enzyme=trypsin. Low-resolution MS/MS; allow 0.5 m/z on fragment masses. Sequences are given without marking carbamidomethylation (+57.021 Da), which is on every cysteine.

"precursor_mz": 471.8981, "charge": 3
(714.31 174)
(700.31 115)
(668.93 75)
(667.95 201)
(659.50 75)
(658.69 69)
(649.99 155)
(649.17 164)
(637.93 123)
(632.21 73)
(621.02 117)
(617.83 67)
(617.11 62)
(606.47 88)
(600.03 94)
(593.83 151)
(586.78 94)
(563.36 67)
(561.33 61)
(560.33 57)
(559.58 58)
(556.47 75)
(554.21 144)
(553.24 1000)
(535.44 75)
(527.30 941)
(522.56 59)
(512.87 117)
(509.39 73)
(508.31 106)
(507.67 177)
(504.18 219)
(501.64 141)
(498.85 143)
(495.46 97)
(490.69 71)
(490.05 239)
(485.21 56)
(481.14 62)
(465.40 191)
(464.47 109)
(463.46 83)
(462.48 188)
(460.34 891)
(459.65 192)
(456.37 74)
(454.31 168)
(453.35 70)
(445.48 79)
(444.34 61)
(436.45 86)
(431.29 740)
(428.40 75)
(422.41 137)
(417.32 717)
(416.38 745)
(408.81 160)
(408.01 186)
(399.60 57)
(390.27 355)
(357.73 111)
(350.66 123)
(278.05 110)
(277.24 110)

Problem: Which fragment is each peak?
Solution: 390.27 (y3 +NEK) | 553.24 (y4 +Y) | 700.31 (y5 +F) | 350.66 (y5^2) | 408.01 (y6^2 +N) | 465.40 (y7^2 +D) | 586.78 (y9^2 +WG) | 428.40 (b3 +KLW) | 714.31 (b6 +GDN) | 357.73 (b6^2) | 431.29 (b7^2 +F) | 512.87 (b8^2 +Y) | 554.21 (y4 13C)

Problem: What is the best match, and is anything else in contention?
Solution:
1. KLWGDNFYNEK (0.99)

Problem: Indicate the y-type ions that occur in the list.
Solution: y3, y4, y5, y6, y7 and y9.

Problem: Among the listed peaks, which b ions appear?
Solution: b3, b6, b7 and b8.

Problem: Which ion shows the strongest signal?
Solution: Ion: y4. m/z: 553.24. Corresponds to the last 4 residues (YNEK), charge 1+.

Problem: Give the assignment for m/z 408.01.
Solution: What appears at m/z 408.01 is y6^2, namely the last 6 residues (NFYNEK), charge 2+.